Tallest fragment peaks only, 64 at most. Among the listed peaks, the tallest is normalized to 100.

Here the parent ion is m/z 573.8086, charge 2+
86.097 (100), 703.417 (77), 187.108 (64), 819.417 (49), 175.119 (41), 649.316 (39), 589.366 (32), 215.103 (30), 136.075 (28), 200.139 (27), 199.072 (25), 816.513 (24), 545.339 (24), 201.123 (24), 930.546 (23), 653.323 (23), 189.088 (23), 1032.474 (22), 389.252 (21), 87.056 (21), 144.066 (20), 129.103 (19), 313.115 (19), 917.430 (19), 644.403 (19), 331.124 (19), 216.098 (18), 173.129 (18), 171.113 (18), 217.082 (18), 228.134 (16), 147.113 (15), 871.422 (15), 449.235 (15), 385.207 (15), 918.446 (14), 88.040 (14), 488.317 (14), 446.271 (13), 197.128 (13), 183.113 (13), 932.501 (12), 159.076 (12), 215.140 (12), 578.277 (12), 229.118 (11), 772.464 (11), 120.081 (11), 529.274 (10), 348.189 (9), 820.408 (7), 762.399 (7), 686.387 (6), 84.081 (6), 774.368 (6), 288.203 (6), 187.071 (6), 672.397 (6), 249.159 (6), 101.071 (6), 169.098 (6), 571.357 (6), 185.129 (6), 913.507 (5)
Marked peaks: 147.113 -> y1, 348.189 -> y4, 449.235 -> y5, 578.277 -> y6, 649.316 -> y7, 762.399 -> y8, 819.417 -> y9, 932.501 -> y10, 215.103 -> b2, 385.207 -> b4, 129.103 -> y1-H2O, 88.040 -> a1, 187.108 -> a2, 84.081 -> K-NH3 immonium, 86.097 -> L/I immonium
First choice: DVIGIAETGSGK (0.90)
Calculated monoisotopic mass: 1145.5928 Da; Explained intensity: 33%; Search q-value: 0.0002; Stretches of unproven order: D1-V2, G9-G11

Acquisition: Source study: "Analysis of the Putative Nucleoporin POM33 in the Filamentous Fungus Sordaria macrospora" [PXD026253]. This one is from Sordaria macrospora. Digestion protease: trypsin. The data come from Q Exactive HF. Fragment peaks have been charge-reduced to 1+ wherever their charge could be determined.